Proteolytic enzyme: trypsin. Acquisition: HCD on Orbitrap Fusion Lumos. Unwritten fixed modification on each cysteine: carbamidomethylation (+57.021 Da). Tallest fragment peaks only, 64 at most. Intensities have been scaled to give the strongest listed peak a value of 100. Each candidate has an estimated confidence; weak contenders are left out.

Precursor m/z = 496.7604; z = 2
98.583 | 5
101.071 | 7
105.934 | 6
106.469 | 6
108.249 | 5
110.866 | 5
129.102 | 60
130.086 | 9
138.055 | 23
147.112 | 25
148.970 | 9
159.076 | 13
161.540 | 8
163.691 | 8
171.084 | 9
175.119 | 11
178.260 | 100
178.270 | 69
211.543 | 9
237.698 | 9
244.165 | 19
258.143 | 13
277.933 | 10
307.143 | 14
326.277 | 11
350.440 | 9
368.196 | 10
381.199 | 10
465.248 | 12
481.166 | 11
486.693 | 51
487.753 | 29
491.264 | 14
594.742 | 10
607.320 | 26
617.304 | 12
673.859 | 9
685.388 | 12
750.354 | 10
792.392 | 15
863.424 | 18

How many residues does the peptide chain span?
Its length is 9 residues.

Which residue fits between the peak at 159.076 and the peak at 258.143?
Spacing 99.067 -> valine (V), residue mass 99.068.

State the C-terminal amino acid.
Lysine, written K.

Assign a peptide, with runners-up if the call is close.
TGVQPHEPK
Confidence: 95%

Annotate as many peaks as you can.
y1 147.112 | y2 244.165 | y5 607.320 | y6²⁺ 368.196 | b2 159.076 | b3 258.143 | y1-H2O 129.102 | y1-NH3 130.086 | b5-H2O 465.248 | precursor-H2O²⁺ 487.753 | immonium Q 101.071

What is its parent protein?
Tectonin beta-propeller repeat-containing protein 1 (TECPR1, A0A8I5R0X0, Papio anubis), residues 1159 to 1167.

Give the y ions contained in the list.
y1, y2, y5 and y6.